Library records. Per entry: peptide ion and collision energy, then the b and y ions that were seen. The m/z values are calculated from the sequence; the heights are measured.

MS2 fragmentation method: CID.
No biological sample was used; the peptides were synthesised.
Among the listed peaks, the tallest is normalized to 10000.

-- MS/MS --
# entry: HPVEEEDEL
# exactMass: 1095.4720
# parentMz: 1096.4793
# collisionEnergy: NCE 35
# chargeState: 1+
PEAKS
334.187; 300 <b3+> / 463.230; 500 <b4+> / 505.214; 300 <y4+> / 592.273; 600 <b5+> / 634.257; 1200 <y5+> /
721.315; 1400 <b6+> / 763.299; 1000 <y6+> / 836.342; 3301 <b7+> / 862.368; 4299 <y7+> / 959.420; 10000 <y8+> /
965.385; 7402 <b8+>

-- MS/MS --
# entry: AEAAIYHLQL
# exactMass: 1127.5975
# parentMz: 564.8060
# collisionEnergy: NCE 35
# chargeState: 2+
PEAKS
201.087; 800 <b2+> / 260.160; 200 <y2+> / 272.124; 800 <b3+> / 343.161; 1000 <b4+> / 373.245; 200 <y3+> /
429.248; 200 <y7++> / 435.229; 300 <b8++> / 456.245; 2100 <b5+> / 464.766; 700 <y8++> / 499.259; 10000 <b9++> /
510.303; 800 <y4+> / 529.287; 500 <y9++> / 619.309; 500 <b6+> / 673.367; 3999 <y5+> / 756.367; 500 <b7+> /
786.451; 1899 <y6+> / 857.488; 1100 <y7+> / 869.452; 900 <b8+> / 928.525; 2500 <y8+> / 997.510; 1300 <b9+>

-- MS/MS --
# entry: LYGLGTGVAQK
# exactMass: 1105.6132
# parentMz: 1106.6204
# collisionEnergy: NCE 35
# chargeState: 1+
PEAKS
334.176; 100 <b3+> / 346.208; 1100 <y3+> / 445.277; 800 <y4+> / 447.260; 200 <b4+> / 502.298; 2300 <y5+> /
504.282; 300 <b5+> / 603.346; 2800 <y6+> / 605.329; 200 <b6+> / 660.367; 5898 <y7+> / 662.351; 400 <b7+> /
761.419; 1300 <b8+> / 773.452; 2300 <y8+> / 830.473; 10000 <y9+> / 832.456; 1000 <b9+> / 960.515; 2200 <b10+> /
993.536; 1400 <y10+>

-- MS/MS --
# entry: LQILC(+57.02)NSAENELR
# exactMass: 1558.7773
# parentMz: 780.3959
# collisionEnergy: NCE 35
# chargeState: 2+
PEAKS
242.150; 2200 <b2+> / 288.203; 900 <y2+> / 355.234; 3101 <b3+> / 417.246; 700 <y3+> / 468.318; 1300 <b4+> /
531.289; 2700 <y4+> / 546.741; 600 <y9++> / 603.283; 300 <y10++> / 628.349; 1200 <b5+> / 660.331; 5498 <y5+> /
723.854; 800 <y12++> / 731.368; 3000 <y6+> / 742.392; 900 <b6+> / 818.400; 3301 <y7+> / 829.424; 700 <b7+> /
900.461; 600 <b8+> / 932.443; 5498 <y8+> / 1029.503; 1000 <b9+> / 1092.474; 10000 <y9+> / 1143.546; 500 <b10+> /
1205.558; 7998 <y10+> / 1272.589; 900 <b11+> / 1318.642; 6201 <y11+> / 1385.673; 1100 <b12+>

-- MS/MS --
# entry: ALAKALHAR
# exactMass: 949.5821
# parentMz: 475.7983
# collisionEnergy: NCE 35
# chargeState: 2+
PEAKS
175.119; 3420 <y1+> / 185.128; 1448 <b2+> / 228.152; 263 <b5++> / 246.156; 1184 <y2+> / 256.166; 1184 <b3+> /
284.172; 526 <y5++> / 348.219; 3027 <y6++> / 353.224; 263 <b7++> / 383.215; 8291 <y3+> / 384.261; 3684 <b4+> /
388.742; 526 <b8++> / 440.280; 2764 <y8++> / 455.298; 5264 <b5+> / 496.299; 4343 <y4+> / 567.336; 10000 <y5+> /
568.382; 5132 <b6+> / 695.431; 2896 <y6+> / 705.441; 1053 <b7+> / 766.468; 2896 <y7+> / 776.478; 1053 <b8+>

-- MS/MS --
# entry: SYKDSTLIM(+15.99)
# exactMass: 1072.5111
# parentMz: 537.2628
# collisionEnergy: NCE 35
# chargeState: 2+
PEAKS
166.053; 2900 <y1+> / 251.103; 800 <b2+> / 279.137; 4399 <y2+> / 379.198; 400 <b3+> / 392.221; 1000 <y3+> /
454.740; 500 <b8++> / 493.269; 900 <y4+> / 494.225; 700 <b4+> / 580.301; 200 <y5+> / 581.257; 900 <b5+> /
682.304; 900 <b6+> / 695.328; 1000 <y6+> / 795.388; 4900 <b7+> / 823.423; 3501 <y7+> / 908.472; 10000 <b8+>

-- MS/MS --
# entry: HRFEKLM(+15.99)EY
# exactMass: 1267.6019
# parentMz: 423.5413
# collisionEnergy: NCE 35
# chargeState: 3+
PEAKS
147.587; 400 <b2++> / 182.081; 3333 <y1+> / 221.121; 133 <b3++> / 285.643; 267 <b4++> / 294.167; 800 <b2+> /
311.124; 400 <y2+> / 349.690; 400 <b5++> / 406.232; 1333 <b6++> / 414.694; 3066 <y6++> / 441.236; 133 <b3+> /
458.159; 267 <y3+> / 479.750; 2400 <b7++> / 488.228; 533 <y7++> / 544.271; 10000 <b8++> / 566.279; 667 <y8++> /
570.278; 933 <b4+> / 571.243; 133 <y4+> / 699.338; 267 <y5+>

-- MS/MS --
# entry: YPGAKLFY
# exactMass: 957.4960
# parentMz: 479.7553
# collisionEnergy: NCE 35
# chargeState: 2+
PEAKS
182.081; 1899 <y1+> / 261.123; 1300 <b2+> / 329.150; 800 <y2+> / 389.182; 1700 <b4+> / 398.224; 10000 <y7++> /
442.234; 100 <y3+> / 517.277; 400 <b5+> / 570.329; 300 <y4+> / 630.361; 500 <b6+> / 641.366; 200 <y5+> /
698.387; 4299 <y6+> / 777.429; 2700 <b7+> / 795.440; 1500 <y7+>

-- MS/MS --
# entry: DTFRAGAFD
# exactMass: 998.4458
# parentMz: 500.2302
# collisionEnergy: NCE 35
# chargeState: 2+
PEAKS
217.082; 1400 <b2+> / 281.113; 5098 <y2+> / 352.150; 700 <y3+> / 360.177; 400 <b7++> / 364.150; 200 <b3+> /
392.193; 800 <y7++> / 409.172; 800 <y4+> / 433.711; 10000 <b8++> / 442.717; 300 <y8++> / 480.209; 2600 <y5+> /
520.251; 2900 <b4+> / 591.289; 1400 <b5+> / 636.310; 1899 <y6+> / 648.310; 1500 <b6+> / 719.347; 7100 <b7+> /
783.378; 4199 <y7+> / 866.416; 3899 <b8+>

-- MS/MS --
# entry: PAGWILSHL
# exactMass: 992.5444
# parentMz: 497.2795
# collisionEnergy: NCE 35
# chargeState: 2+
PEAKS
169.097; 1666 <b2+> / 226.119; 1000 <b3+> / 269.161; 1222 <y2+> / 291.684; 111 <y5++> / 356.193; 2778 <y3+> /
384.724; 5112 <y6++> / 412.198; 5557 <b4+> / 413.235; 1666 <y7++> / 431.732; 6445 <b8++> / 448.753; 1666 <y8++> /
469.277; 9888 <y4+> / 525.282; 2111 <b5+> / 582.361; 6890 <y5+> / 638.366; 2888 <b6+> / 725.398; 889 <b7+> /
768.440; 1222 <y6+> / 825.462; 10000 <y7+> / 862.457; 778 <b8+> / 896.499; 2888 <y8+>

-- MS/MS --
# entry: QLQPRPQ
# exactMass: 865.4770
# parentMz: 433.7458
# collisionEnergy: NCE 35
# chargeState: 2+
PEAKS
242.150; 1035 <b2+> / 244.129; 1035 <y2+> / 313.174; 345 <y5++> / 370.208; 1035 <b3+> / 400.230; 345 <y3+> /
497.283; 10000 <y4+> / 625.342; 1724 <y5+>

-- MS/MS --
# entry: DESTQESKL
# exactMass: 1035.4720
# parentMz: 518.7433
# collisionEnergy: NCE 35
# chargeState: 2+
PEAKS
245.077; 6304 <b2+> / 260.197; 2174 <y2+> / 302.669; 217 <y5++> / 332.109; 1414 <b3+> / 347.229; 2610 <y3+> /
396.709; 652 <y7++> / 433.157; 544 <b4+> / 453.196; 9458 <b8++> / 476.271; 3479 <y4+> / 561.215; 1848 <b5+> /
604.330; 1414 <y5+> / 690.258; 2391 <b6+> / 705.378; 2283 <y6+> / 777.290; 2827 <b7+> / 792.410; 10000 <y7+> /
905.385; 7173 <b8+>